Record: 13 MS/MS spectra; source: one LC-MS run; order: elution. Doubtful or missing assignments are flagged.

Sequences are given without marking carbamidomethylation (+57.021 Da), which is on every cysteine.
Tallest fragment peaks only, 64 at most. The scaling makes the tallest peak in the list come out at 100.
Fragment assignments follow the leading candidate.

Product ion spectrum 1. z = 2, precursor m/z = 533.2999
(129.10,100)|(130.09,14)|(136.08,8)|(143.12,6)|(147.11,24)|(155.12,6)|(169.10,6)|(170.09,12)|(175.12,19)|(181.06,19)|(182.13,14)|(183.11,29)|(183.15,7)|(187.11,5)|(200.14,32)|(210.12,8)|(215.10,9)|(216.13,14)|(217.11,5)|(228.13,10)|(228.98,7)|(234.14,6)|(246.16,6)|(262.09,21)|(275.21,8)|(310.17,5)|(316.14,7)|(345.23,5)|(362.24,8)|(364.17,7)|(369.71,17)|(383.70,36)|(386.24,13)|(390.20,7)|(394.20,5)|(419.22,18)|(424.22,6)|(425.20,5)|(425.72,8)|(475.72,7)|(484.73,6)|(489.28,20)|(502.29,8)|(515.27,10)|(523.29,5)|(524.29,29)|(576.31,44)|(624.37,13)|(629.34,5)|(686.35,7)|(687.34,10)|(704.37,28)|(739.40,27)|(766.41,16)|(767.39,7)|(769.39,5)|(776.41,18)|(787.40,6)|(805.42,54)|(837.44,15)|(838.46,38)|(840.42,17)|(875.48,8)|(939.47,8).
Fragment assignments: 147.11 y1 +K, 275.21 y2 +K, 362.24 y3 +S, 624.37 y5 +VY, 739.40 y6 +D, 838.46 y7 +V, 228.13 b2 +QV, 704.37 b6, 129.10 y1-H2O, 130.09 y1-NH3, 210.12 b2-H2O, 310.17 b3-NH3, 424.22 b4-H2O, 425.20 b4-NH3, 523.29 b5-H2O, 686.35 b6-H2O, 687.34 b6-NH3, 200.14 a2, 524.29 p-H2O^2, 136.08 immonium Y
Putative peptide: QVVDVYSKK, probability 95%
Modifications: none | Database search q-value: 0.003 | Neutral mass: 1064.585 Da | Order taken from the database: Q1-V2, V5-Y6

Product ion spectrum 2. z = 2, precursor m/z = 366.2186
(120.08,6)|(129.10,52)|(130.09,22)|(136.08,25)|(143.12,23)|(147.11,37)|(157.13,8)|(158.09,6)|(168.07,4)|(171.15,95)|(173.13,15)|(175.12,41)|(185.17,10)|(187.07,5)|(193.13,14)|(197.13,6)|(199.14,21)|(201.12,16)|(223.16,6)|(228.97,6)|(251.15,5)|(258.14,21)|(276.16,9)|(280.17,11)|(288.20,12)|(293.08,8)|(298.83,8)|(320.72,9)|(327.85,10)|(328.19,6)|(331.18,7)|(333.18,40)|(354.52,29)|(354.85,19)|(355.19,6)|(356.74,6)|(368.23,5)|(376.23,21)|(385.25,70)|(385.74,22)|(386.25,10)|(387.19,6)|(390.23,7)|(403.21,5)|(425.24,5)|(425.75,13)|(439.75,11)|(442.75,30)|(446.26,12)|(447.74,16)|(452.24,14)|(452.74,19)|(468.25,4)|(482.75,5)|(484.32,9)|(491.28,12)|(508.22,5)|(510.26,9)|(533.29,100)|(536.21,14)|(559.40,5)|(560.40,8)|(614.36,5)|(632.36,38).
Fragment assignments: 147.11 y1 +K, 276.16 y2 +E, 333.18 y3 +G, 446.26 y4 +L, 533.29 y5 +S, 632.36 y6 +V, 199.14 b2 +VV, 129.10 y1-H2O, 130.09 y1-NH3, 258.14 y2-H2O, 171.15 a2, 387.19 internal SLGE
Putative peptide: VVSLGEK, probability 95%
Modifications: none | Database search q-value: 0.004 | Neutral mass: 730.423 Da | Order taken from the database: none

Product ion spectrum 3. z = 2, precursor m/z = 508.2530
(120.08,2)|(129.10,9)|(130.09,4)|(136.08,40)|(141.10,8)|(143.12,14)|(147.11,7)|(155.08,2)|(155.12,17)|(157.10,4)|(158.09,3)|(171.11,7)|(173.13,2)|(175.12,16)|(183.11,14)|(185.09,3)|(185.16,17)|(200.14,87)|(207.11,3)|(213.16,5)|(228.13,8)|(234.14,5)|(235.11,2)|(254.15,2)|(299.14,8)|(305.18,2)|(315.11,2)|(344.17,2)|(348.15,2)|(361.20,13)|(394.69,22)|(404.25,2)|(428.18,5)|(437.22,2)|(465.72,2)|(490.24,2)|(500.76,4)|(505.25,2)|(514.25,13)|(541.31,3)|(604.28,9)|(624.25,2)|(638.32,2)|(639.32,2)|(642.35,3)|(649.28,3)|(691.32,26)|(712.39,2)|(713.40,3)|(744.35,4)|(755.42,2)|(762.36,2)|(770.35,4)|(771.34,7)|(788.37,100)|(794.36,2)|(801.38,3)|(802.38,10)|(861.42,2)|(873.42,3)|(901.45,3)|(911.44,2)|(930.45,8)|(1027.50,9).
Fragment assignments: 175.12 y1 +R, 361.20 y2 +W, 490.24 y3 +E, 604.28 y4 +N, 691.32 y5 +S, 788.37 y6 +P, 394.69 y6^2, 901.45 y7 +I, 228.13 b2 +NI, 158.09 y1-NH3, 344.17 y2-NH3, 770.35 y6-H2O, 771.34 y6-NH3, 200.14 a2, 157.10 internal PS-CO, 185.09 internal PS, 428.18 internal PSNE
Putative peptide: NIPSNEWR, probability 99%
Modifications: none | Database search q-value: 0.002 | Neutral mass: 1014.491 Da | Order taken from the database: none
Apparently also in the isolation window: VAYYPGCATHGLSK, 3+, precursor 508.58. Ions: 147.11 y1, 171.11 b2, 234.14 y2, 404.25 y4, 541.31 y5, 713.40 y7, 873.42 y8, 930.45 y9, 1027.50 y10

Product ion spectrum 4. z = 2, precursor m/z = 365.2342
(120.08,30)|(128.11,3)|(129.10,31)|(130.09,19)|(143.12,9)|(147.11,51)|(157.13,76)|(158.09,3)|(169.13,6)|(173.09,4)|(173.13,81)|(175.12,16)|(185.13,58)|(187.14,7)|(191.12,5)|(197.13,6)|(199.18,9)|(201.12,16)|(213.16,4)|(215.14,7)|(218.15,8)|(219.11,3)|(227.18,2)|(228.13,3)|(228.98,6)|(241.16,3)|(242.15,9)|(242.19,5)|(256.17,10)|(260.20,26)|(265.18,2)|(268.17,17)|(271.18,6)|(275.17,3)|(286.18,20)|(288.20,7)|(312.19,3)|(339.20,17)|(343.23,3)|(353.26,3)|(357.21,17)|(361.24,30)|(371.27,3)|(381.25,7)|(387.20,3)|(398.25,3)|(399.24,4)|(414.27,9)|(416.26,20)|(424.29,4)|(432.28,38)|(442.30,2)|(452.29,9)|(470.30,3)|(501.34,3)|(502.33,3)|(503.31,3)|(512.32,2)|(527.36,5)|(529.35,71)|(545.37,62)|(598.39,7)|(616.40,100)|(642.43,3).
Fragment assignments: no ion series assigned
Putative peptide: unassigned
Neutral mass: 728.454 Da

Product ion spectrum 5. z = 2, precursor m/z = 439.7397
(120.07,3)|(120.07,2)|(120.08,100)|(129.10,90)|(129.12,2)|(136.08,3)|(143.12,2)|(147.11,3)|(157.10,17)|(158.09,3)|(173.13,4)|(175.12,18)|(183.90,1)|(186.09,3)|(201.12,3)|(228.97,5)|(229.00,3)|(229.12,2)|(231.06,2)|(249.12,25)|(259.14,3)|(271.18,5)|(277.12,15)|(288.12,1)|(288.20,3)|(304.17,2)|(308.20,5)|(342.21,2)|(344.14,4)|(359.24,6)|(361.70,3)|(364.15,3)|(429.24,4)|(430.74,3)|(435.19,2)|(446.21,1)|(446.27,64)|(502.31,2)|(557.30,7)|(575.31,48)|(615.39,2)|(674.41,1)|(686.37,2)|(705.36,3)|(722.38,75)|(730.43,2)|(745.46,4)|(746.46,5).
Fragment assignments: 175.12 y1 +R, 288.20 y2 +L, 359.24 y3 +A, 446.27 y4 +S, 575.31 y5 +E, 722.38 y6 +F, 361.70 y6^2, 157.10 b2 +GV, 304.17 b3 +F, 158.09 y1-NH3, 271.18 y2-NH3, 342.21 y3-NH3, 429.24 y4-NH3, 557.30 y5-H2O, 705.36 y6-NH3, 129.10 a2, 430.74 p-H2O^2, 249.12 internal FE-CO, 277.12 internal FE, 288.12 internal ESA, 364.15 internal FES, 435.19 internal FESA, 120.08 immonium F
Putative peptide: GVFESALR, probability 98%
Modifications: none | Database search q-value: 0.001 | Neutral mass: 877.465 Da | Order taken from the database: G1-V2

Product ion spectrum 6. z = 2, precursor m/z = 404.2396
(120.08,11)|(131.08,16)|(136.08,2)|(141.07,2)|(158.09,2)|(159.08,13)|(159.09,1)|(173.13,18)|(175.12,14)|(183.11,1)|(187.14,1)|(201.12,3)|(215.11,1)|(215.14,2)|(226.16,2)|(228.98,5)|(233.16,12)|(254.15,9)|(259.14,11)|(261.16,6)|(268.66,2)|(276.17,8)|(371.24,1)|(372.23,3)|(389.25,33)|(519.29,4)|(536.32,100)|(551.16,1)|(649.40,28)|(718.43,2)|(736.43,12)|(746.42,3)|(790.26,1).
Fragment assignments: 175.12 y1 +R, 276.17 y2 +T, 389.25 y3 +L, 536.32 y4 +F, 268.66 y4^2, 649.40 y5 +I, 736.43 y6 +S, 159.08 b2 +AS, 158.09 y1-NH3, 259.14 y2-NH3, 371.24 y3-H2O, 372.23 y3-NH3, 519.29 y4-NH3, 718.43 y6-H2O, 141.07 b2-H2O, 254.15 b3-H2O, 131.08 a2, 173.13 internal SI-CO, 183.11 internal SI-H2O, 187.14 internal LT-CO, 201.12 internal SI, 215.14 internal LT, 233.16 internal IF-CO, 261.16 internal IF, 120.08 immonium F
Putative peptide: ASIFLTR, probability 99%
Modifications: none | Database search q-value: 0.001 | Neutral mass: 806.465 Da | Order taken from the database: none

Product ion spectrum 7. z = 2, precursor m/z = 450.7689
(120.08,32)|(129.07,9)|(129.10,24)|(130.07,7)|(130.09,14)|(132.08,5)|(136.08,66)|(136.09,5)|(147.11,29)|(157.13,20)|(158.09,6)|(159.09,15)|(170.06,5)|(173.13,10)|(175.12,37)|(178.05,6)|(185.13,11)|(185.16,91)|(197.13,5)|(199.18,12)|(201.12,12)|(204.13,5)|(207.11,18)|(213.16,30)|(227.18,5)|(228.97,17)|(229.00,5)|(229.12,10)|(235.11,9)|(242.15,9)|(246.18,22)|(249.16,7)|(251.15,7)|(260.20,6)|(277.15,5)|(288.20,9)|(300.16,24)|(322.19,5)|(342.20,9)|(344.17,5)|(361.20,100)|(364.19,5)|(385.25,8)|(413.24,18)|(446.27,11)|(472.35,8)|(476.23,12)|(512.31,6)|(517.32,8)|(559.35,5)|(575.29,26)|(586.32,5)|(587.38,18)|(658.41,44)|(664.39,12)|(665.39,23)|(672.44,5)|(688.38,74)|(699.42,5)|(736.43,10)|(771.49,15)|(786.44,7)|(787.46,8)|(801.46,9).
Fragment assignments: 175.12 y1 +R, 361.20 y2 +W, 476.23 y3 +D, 575.29 y4 +V, 688.38 y5 +I, 801.46 y6 +I, 213.16 b2 +VI, 158.09 y1-NH3, 344.17 y2-NH3, 185.16 a2, 159.09 immonium W
Putative peptide: VIIVDWR, probability 98%
Modifications: none | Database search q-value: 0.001 | Neutral mass: 899.523 Da | Order taken from the database: none

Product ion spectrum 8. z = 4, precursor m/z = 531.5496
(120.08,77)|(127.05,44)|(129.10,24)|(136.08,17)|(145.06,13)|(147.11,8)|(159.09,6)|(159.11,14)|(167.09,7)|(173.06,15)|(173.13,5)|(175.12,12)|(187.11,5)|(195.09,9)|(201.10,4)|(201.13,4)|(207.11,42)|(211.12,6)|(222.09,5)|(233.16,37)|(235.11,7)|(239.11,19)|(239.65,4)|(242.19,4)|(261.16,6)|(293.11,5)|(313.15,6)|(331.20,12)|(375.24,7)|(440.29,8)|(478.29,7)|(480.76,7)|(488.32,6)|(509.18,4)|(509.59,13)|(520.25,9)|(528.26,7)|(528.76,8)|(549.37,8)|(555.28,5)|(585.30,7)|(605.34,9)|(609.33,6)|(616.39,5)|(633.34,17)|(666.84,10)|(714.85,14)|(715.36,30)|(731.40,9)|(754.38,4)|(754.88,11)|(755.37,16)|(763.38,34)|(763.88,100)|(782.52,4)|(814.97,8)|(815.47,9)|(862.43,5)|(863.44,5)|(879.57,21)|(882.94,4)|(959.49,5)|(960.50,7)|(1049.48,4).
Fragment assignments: no ion series assigned
Putative peptide: unassigned
Neutral mass: 2122.169 Da

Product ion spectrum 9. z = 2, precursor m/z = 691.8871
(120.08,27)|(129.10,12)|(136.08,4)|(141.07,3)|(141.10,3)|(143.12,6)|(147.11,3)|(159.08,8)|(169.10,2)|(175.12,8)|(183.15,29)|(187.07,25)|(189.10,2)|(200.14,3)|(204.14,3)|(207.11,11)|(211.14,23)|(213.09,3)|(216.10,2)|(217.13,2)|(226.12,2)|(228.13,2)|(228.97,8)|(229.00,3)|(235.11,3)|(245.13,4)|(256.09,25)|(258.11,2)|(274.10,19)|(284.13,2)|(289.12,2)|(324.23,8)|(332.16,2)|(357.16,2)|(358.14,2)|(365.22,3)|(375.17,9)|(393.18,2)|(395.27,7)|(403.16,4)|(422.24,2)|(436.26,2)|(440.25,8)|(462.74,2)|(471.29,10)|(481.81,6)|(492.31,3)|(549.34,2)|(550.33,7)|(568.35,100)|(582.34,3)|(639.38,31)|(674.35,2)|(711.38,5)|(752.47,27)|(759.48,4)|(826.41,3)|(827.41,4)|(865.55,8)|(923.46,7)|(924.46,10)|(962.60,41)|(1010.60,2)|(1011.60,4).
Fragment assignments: 147.11 y1 +K, 204.14 y2 +G, 471.29 y5 +PGL, 568.35 y6 +P, 639.38 y7 +A, 752.47 y8 +I, 865.55 y9 +I, 962.60 y10 +P, 481.81 y10^2, 187.07 b2 +GE, 274.10 b3 +S, 129.10 y1-H2O, 256.09 b3-H2O, 403.16 b4-H2O, 159.08 a2, 141.10 internal AP-CO, 169.10 internal AP, 183.15 internal PI-CO, 207.11 internal SF-CO, 211.14 internal PI, 217.13 internal FP-CO, 228.13 internal GLG, 235.11 internal SF, 245.13 internal FP, 324.23 internal PII, 332.16 internal SFP, 365.22 internal PPGL, 395.27 internal PIIA, 492.31 internal PIIAP, 120.08 immonium F
Putative peptide: GESFPIIAPPGLGK, probability 99%
Modifications: none | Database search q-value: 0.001 | Neutral mass: 1381.760 Da | Order taken from the database: G1-E2, P10-L12

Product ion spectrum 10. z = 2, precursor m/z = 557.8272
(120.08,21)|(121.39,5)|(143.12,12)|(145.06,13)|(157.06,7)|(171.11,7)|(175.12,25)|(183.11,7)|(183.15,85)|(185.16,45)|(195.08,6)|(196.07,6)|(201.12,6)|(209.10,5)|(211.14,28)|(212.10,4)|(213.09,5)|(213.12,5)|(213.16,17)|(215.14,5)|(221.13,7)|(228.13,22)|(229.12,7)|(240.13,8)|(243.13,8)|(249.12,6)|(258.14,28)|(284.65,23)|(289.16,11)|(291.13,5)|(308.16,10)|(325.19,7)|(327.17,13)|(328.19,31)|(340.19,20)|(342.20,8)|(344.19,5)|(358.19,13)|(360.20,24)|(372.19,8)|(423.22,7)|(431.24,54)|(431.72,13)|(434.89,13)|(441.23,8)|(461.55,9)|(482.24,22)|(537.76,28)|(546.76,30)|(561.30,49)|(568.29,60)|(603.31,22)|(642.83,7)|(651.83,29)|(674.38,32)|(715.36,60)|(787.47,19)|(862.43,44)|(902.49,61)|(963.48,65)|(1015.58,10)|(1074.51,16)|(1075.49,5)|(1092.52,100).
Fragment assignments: 175.12 y1 +R, 561.30 y5, 674.38 y6 +L, 787.47 y7 +L, 902.49 y8 +D, 1015.58 y9 +L, 213.16 b2 +VL, 328.19 b3 +D, 185.16 a2, 342.20 internal LDL
Putative peptide: VLDLLGTLDR, probability 98%
Modifications: none | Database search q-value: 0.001 | Neutral mass: 1113.640 Da | Order taken from the database: G6-D9
Apparently also in the isolation window: SGLNPIETFFHAAGGR, 3+, precursor 558.62. Ions: 145.06 b2, 258.14 b3, 289.16 y3, 360.20 y4, 372.19 b4, 431.24 y5, 568.29 y6, 715.36 y7, 862.43 y8, 963.48 y9, 1092.52 y10

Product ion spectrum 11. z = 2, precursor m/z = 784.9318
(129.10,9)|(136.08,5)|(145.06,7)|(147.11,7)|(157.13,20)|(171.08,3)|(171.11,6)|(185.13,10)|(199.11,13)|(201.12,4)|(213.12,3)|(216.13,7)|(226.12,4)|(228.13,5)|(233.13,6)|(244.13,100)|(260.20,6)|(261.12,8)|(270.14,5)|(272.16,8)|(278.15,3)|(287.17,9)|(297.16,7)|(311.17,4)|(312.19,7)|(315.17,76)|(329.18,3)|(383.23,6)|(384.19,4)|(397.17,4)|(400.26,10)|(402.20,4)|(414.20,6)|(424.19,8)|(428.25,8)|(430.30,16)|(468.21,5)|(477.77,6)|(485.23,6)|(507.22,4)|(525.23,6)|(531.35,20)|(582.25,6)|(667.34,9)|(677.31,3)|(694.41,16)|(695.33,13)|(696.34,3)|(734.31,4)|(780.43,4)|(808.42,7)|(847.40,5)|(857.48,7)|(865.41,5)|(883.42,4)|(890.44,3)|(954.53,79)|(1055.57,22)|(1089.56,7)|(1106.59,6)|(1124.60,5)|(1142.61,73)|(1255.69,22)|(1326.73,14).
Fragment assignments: no ion series assigned
Putative peptide: no confident match
Neutral mass: 1567.849 Da

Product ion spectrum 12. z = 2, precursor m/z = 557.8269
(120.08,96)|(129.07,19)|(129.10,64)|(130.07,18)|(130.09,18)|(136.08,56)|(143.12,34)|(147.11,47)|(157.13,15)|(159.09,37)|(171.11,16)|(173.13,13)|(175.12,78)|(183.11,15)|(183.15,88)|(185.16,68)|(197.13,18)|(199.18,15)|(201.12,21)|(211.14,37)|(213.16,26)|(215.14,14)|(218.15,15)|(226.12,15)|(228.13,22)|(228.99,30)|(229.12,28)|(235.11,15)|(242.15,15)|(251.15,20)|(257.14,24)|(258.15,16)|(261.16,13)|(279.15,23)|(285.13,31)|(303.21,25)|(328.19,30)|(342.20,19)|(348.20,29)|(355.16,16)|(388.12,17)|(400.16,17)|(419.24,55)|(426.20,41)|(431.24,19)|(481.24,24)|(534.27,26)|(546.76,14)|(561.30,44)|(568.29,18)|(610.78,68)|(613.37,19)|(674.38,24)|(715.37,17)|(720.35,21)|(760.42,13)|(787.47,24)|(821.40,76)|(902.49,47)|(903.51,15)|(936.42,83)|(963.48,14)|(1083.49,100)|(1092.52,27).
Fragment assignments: 175.12 y1 +R, 561.30 y5, 674.38 y6 +L, 787.47 y7 +L, 902.49 y8 +D, 213.16 b2 +VL, 328.19 b3 +D, 185.16 a2
Putative peptide: VLDLLGTLDR, probability 90%
Modifications: none | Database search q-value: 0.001 | Neutral mass: 1113.639 Da | Order taken from the database: V1-L2, G6-D9
Apparently also in the isolation window: SGLNPIETFFHAAGGR, 3+, precursor 558.62. Ions: 258.15 b3, 431.24 y5, 568.29 y6, 715.37 y7, 963.48 y9, 1092.52 y10

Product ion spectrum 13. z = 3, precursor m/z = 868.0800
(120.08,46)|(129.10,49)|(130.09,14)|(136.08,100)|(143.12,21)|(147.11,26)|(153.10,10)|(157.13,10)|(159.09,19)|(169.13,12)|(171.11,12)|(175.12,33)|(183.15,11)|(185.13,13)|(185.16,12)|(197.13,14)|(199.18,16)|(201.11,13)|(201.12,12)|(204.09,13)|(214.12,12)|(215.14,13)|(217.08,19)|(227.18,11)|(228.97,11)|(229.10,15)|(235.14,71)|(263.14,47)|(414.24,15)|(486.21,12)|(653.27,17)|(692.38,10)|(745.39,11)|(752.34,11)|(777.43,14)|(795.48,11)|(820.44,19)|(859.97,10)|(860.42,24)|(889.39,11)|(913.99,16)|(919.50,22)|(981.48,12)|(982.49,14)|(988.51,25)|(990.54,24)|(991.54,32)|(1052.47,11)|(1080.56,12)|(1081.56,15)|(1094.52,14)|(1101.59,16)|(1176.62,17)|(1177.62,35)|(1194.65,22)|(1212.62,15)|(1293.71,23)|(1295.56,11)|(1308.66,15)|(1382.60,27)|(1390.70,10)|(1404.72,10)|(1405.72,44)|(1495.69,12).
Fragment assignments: 147.11 y1 +K, 653.27 y6, 752.34 y7 +V, 889.39 y8 +H, 1052.47 y9 +Y, 1295.56 y11 +GW, 263.14 b2 +VY, 129.10 y1-H2O, 130.09 y1-NH3, 988.51 b11-CH4SO, 235.14 a2, 214.12 internal VGG, 136.08 immonium Y, 159.09 immonium W
Putative peptide: VYVGGATGVM[Oxidation]TAIAGWYHVASGMCK, probability 90%
Modifications: oxidation on M10 | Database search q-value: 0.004 | Neutral mass: 2601.218 Da | Order taken from the database: V1-Y2, V3-A14, G15-W16, A20-C24

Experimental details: Sample conditions: organism: Metallosphaera javensis; material: whole cells; treatment: none (host monoculture). Digestion: trypsin. Acquisition details: instrument Orbitrap Exploris 480, fragmentation HCD.